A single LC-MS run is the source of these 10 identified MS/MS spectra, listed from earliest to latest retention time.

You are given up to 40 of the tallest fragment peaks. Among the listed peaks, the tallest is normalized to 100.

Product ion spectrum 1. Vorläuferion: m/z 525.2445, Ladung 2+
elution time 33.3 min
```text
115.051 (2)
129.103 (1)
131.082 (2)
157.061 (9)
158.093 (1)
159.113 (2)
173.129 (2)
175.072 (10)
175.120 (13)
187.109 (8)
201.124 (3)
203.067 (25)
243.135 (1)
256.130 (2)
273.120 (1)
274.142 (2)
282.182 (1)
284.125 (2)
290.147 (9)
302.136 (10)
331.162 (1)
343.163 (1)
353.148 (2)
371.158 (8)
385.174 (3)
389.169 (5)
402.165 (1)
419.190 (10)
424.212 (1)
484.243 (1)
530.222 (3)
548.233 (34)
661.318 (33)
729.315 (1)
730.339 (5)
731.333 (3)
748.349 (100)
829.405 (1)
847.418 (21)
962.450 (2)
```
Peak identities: 748.349: y(6)+, 548.233: y(4)+, 661.318: y(5)+, 203.067: b(2)+, 847.418: y(7)+, 175.120: y(1)+, 419.190: y(3)+, 175.072: a(2)+, 302.136: b(3)+, 290.147: y(2)+, 187.109: internal VS, 371.158: b(4)-H2O+, 730.339: y(6)-H2O+, 389.169: b(4)+, 530.222: y(4)-H2O+, 201.124: internal SL, 274.142: a(3)+, 173.129: internal SL-CO, 159.113: internal VS-CO, 284.125: b(3)-H2O+, 962.450: y(8)+, 331.162: y(5)++, 273.120: y(2)-NH3+, 424.212: y(7)++, 484.243: b(5)-H2O+, 243.135: internal LE, 158.093: y(1)-NH3+, 829.405: y(7)-H2O+, 402.165: y(3)-NH3+
Best match: SDVSLEEDR
Match confidence: 99%
PTMs: none
Calculated mass: 1048.4673 Da
Explained intensity: 92%
Precursor neutral mass: 1048.474 Da

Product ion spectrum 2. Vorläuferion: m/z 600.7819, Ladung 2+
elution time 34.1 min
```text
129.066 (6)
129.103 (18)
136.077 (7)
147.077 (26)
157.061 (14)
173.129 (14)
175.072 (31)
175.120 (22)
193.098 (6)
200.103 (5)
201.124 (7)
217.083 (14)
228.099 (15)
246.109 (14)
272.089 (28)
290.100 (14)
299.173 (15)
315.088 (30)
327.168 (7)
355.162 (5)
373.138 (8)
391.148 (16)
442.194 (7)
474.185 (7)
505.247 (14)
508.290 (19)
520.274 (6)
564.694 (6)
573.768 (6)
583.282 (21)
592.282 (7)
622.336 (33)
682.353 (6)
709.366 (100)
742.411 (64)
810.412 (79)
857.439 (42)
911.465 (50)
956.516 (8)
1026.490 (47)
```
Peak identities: 709.366: y(6)+, 810.412: y(7)+, 911.465: y(8)+, 1026.490: y(9)+, 622.336: y(5)+, 175.072: b(2)+, 272.089: b(3)-H2O+, 147.077: a(2)+, 175.120: y(1)+, 508.290: y(4)+, 391.148: b(4)+, 290.100: b(3)+, 217.083: internal DT, 157.061: b(2)-H2O+, 373.138: b(4)-H2O+, 474.185: b(5)-H2O+
Best match: SSDTTSNSFVR
Match confidence: 99%
PTMs: none
Calculated mass: 1199.5418 Da
Explained intensity: 60%
Precursor neutral mass: 1199.549 Da

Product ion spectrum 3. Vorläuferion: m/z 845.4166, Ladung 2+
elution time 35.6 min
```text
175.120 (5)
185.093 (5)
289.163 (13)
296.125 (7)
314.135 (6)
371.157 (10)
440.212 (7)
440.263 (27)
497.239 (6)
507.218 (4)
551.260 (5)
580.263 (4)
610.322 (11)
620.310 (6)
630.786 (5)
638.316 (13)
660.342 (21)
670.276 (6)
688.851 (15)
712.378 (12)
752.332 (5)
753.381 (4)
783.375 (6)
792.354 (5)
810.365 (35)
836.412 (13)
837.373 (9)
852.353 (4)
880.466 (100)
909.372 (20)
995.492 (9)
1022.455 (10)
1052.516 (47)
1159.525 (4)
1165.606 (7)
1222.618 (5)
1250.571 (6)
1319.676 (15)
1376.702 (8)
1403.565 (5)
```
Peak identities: 880.466: y(10)+, 1052.516: y(12)+, 810.365: b(9)+, 440.263: y(4)+, 660.342: y(15)++, 688.851: y(16)++, 1319.676: y(15)+, 638.316: b(7)+, 836.412: p-H2O++, 712.378: y(8)+, 610.322: a(7)+, 371.157: b(4)+, 995.492: y(11)+, 1376.702: y(16)+, 440.212: internal PGLGD, 296.125: b(3)-H2O+, 1165.606: y(13)+, 620.310: b(7)-H2O+, 1250.571: b(15)+, 314.135: b(3)+, 175.120: y(1)+, 1222.618: y(14)+, 185.093: b(2)+, 792.354: b(9)-H2O+, 507.218: b(6)-H2O+, 753.381: y(17)++
Best match: PSEGPGLGDPAGGGTPPAR
Match confidence: 99%
PTMs: none
Calculated mass: 1688.8118 Da
Explained intensity: 80%
From protein: Voltage-dependent L-type calcium channel subunit beta-1 (CACNB1, Q02641)
Organism: Homo sapiens
Precursor neutral mass: 1688.819 Da

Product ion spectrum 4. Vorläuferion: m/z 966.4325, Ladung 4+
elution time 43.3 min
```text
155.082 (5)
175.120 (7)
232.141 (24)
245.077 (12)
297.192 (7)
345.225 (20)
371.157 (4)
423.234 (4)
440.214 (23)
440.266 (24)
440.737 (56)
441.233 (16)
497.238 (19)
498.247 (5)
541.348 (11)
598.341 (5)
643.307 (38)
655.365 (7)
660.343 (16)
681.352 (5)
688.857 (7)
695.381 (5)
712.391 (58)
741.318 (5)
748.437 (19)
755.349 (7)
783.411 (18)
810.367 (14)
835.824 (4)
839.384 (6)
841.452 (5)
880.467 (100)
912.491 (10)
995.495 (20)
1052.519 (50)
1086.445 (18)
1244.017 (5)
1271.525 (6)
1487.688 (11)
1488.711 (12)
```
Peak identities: 880.467: y(10)+, 712.391: y(8)+, 440.737: y(10)++, 1052.519: y(12)+, 440.266: y(4)+, 440.214: internal PGLGD, 995.495: y(11)+, 783.411: y(9)+, 660.343: y(15)++, 1488.711: y(17)-NH3+, 688.857: y(16)++, 175.120: y(1)+, 655.365: y(7)+, 155.082: internal GP, 498.247: y(11)++, 598.341: y(6)+, 1244.017: b(22)++, 423.234: y(4)-NH3+, 371.157: internal PSEG
Best match: (+42.01)-SRNSAYTELGDSC(+57.02)VDMETDPSEGPGLGDPAGGGTPPAR
Match confidence: 90%
PTMs: acetylation on the N-terminus and carbamidomethylation on C13
Calculated mass: 3861.6694 Da
Explained intensity: 62%
From protein: Voltage-dependent L-type calcium channel subunit beta-1 (CACNB1, Q02641)
Organism: Homo sapiens
Precursor neutral mass: 3861.701 Da

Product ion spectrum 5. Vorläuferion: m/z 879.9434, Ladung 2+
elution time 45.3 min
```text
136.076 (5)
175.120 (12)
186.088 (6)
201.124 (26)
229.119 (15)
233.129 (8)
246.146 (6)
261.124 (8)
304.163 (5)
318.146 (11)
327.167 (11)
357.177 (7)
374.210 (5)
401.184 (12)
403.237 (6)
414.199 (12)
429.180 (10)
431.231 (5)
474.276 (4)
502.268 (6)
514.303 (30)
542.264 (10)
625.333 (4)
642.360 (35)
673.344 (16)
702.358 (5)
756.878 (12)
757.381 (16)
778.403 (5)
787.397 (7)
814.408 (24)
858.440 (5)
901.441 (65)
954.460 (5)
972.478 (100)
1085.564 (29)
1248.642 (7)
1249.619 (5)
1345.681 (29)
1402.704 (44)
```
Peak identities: 972.478: y(9)+, 901.441: y(8)+, 1402.704: y(13)+, 642.360: y(5)+, 514.303: y(4)+, 1345.681: y(12)+, 1085.564: y(10)+, 201.124: a(2)+, 814.408: y(7)+, 757.381: y(6)+, 673.344: y(12)++, 229.119: b(2)+, 756.878: y(14)-H2O++, 414.199: b(4)+, 175.120: y(1)+, 318.146: internal GPY, 261.124: internal PY, 233.129: internal PY-CO, 787.397: b(7)+, 357.177: b(3)+, 186.088: internal QG, 136.076: Imm-Y, 304.163: y(2)+, 858.440: b(8)+, 431.231: internal GPYL, 374.210: internal PYL, 954.460: y(9)-H2O+, 625.333: y(5)-NH3+
Best match: N(+0.98)LQGPYLASGDQPLER
Match confidence: 99%
PTMs: deamidation on N1
Calculated mass: 1757.8584 Da
Explained intensity: 86%
From protein: Voltage-dependent L-type calcium channel subunit beta-1 (CACNB1, Q02641)
Organism: Homo sapiens
Precursor neutral mass: 1757.872 Da

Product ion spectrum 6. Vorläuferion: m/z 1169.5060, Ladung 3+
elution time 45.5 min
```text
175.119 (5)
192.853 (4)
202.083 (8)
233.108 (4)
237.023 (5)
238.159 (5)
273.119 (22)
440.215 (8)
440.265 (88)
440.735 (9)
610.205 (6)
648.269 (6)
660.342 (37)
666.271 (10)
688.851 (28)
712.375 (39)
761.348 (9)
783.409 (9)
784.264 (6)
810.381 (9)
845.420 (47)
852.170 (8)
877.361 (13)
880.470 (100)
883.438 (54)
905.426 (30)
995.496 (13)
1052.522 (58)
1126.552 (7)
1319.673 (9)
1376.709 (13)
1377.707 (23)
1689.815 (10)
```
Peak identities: 880.470: y(10)+, 440.265: y(4)+, 1052.522: y(12)+, 845.420: y(19)++, 712.375: y(8)+, 660.342: y(15)++, 688.851: y(16)++, 273.119: internal GGGT, 1376.709: y(16)+, 995.496: y(11)+, 1689.815: y(19)+, 1319.673: y(15)+, 440.735: y(10)++, 783.409: y(9)+, 440.215: internal PGLGD, 202.083: b(2)+, 175.119: y(1)+
Best match: (+43.01)-SAYTELGDSC(+57.02)VDMETDPSEGPGLGDPAGGGTPPAR
Match confidence: 90%
PTMs: carbamylation on the N-terminus and carbamidomethylation on C10
Calculated mass: 3505.4886 Da
Explained intensity: 72%
From protein: Voltage-dependent L-type calcium channel subunit beta-1 (CACNB1, Q02641)
Organism: Homo sapiens
Precursor neutral mass: 3505.496 Da

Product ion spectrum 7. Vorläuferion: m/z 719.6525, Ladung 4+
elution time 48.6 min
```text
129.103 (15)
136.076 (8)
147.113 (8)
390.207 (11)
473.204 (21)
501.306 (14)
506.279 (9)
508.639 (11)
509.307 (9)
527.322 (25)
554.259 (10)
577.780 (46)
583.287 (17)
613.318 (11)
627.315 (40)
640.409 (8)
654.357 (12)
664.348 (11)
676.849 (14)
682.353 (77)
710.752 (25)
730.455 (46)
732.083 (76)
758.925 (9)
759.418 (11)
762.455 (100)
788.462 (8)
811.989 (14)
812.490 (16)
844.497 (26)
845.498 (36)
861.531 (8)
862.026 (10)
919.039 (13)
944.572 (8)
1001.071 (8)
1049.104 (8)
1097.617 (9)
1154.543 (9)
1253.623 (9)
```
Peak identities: 762.455: y(14)++, 682.353: b(6)+, 732.083: y(20)+++, 730.455: y(14)-CH4SO++, 577.780: b(10)++, 627.315: b(11)++, 473.204: internal PPYD, 583.287: b(5)+, 812.490: y(15)++ M+1, 129.103: y(1)-H2O+, 676.849: b(12)++, 501.306: y(5)+, 811.989: y(15)++, 919.039: y(17)++, 654.357: a(6)+, 508.639: y(14)+++, 664.348: b(6)-H2O+, 759.418: b(20)+++, 390.207: b(7)++, 862.026: y(16)++ M+1, 1097.617: y(20)++, 1154.543: b(10)+, 1253.623: b(11)+, 147.113: y(1)+, 861.531: y(16)++, 1049.104: y(19)++, 136.076: Imm-Y
Best match: KSTEHVPPYDVVPSM(+15.99)RPIILVGPSLK
Match confidence: 90%
PTMs: oxidation on M15
Calculated mass: 2874.5677 Da
Explained intensity: 77%
From protein: Voltage-dependent L-type calcium channel subunit beta-1 (CACNB1, Q02641)
Organism: Homo sapiens
Precursor neutral mass: 2874.581 Da

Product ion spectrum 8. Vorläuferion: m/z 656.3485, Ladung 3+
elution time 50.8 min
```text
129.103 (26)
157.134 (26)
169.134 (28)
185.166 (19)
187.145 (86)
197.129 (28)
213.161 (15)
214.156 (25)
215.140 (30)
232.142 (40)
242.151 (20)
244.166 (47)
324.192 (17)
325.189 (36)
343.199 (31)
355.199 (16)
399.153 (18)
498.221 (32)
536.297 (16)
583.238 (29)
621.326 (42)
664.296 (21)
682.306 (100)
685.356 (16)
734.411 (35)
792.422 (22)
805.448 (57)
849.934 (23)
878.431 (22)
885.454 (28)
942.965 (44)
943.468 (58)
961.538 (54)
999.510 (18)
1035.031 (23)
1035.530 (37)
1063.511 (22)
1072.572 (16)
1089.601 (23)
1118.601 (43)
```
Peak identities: 682.306: b(7)+, 805.448: y(7)+, 961.538: y(9)+, 244.166: y(2)+, 621.326: y(5)+, 325.189: internal PVQ, 734.411: y(6)+, 498.221: internal PGDEV, 583.238: b(6)+, 129.103: y(1)-H2O+, 1089.601: y(10)+, 878.431: b(9)+, 1063.511: b(11)+, 664.296: b(7)-H2O+, 399.153: internal PGDE, 355.199: y(3)-H2O+, 536.297: y(10)-H2O++, 1072.572: y(10)-NH3+
Best match: PSPGDEVPVQGVAITFEPK
Match confidence: 99%
PTMs: none
Calculated mass: 1966.0048 Da
Explained intensity: 47%
From protein: Voltage-dependent L-type calcium channel subunit beta-1 (CACNB1, Q02641)
Organism: Homo sapiens
Precursor neutral mass: 1966.024 Da

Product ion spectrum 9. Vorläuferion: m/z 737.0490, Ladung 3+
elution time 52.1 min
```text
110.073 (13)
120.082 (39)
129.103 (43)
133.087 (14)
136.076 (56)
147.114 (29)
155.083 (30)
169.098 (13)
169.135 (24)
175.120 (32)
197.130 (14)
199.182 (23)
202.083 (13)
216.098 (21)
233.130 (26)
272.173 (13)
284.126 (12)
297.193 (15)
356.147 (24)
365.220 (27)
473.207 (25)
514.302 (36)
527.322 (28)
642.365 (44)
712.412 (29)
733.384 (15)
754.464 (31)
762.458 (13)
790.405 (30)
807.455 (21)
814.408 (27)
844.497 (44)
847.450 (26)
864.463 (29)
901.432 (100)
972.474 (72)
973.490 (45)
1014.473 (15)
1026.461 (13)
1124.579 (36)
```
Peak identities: 901.432: y(8)+, 972.474: y(9)+, 136.076: Imm-Y, 642.365: y(5)+, 1124.579: b(11)+, 514.302: y(4)+, 175.120: y(1)+, 790.405: b(8)-NH3+, 155.083: internal GP, 864.463: b(9)+, 365.220: b(4)+, 814.408: y(7)+, 169.135: internal PV-CO, 216.098: internal ASG, 197.130: internal PV, 202.083: internal SN, 169.098: b(2)+
Best match: PAPVSNLQGPYLASGDQPLER
Match confidence: 99%
PTMs: none
Calculated mass: 2208.1175 Da
Explained intensity: 52%
From protein: Voltage-dependent L-type calcium channel subunit beta-1 (CACNB1, Q02641)
Organism: Homo sapiens
Precursor neutral mass: 2208.125 Da

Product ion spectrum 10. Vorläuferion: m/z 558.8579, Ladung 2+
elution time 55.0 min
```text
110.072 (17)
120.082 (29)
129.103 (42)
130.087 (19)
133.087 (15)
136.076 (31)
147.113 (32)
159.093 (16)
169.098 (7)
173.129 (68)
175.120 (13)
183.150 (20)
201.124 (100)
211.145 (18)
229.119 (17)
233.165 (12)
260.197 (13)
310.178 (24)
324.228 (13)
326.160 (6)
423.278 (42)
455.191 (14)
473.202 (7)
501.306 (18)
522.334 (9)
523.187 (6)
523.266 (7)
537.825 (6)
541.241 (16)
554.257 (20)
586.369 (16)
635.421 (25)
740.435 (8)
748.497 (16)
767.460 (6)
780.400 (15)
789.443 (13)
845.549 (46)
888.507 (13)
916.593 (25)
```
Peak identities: 201.124: b(2)+, 173.129: a(2)+, 845.549: y(7)+, 423.278: y(7)++, 129.103: y(1)-H2O+, 147.113: y(1)+, 136.076: Imm-Y, 916.593: y(8)+, 635.421: y(5)+, 183.150: internal PI-CO, 130.087: y(1)-NH3+, 211.145: internal PI, 748.497: y(6)+, 260.197: y(2)+, 324.228: internal PII, 522.334: y(4)+, 169.098: internal AP
Best match: SLAPIIVYIK
Match confidence: 99%
PTMs: none
Calculated mass: 1115.6954 Da
Explained intensity: 63%
From protein: Voltage-dependent L-type calcium channel subunit beta-1 (CACNB1, Q02641)
Organism: Homo sapiens
Precursor neutral mass: 1115.701 Da

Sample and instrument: Sampled organism(s): Homo sapiens. Fragmentation by HCD.